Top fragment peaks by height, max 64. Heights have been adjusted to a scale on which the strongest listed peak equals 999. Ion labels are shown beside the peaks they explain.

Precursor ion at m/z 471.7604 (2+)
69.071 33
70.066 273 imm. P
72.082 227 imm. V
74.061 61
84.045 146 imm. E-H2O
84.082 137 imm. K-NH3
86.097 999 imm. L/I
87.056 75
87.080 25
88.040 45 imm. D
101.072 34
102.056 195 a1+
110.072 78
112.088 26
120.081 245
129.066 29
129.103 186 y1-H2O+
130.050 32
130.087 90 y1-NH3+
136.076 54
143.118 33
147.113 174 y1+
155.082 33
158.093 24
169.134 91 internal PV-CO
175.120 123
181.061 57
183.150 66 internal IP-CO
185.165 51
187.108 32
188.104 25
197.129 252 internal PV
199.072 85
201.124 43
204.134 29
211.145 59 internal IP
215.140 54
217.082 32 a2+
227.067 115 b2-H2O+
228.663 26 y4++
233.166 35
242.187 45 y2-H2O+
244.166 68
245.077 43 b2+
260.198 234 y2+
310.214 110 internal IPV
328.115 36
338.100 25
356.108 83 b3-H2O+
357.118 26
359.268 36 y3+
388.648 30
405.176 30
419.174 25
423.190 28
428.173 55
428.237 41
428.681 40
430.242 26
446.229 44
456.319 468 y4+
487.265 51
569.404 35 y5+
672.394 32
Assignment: EDEIPVLK, very high, 99%
Formula: C42H71N9O15; Monoisotopic mass: 941.5070 Da; Mass error: -0.8 ppm; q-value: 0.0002; Stretches of unproven order: E1-D2

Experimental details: The biological source of the sample is Homo sapiens. Sample details: time: 1 h; method: label-free. The protease used was trypsin. MS2 fragmentation method: HCD.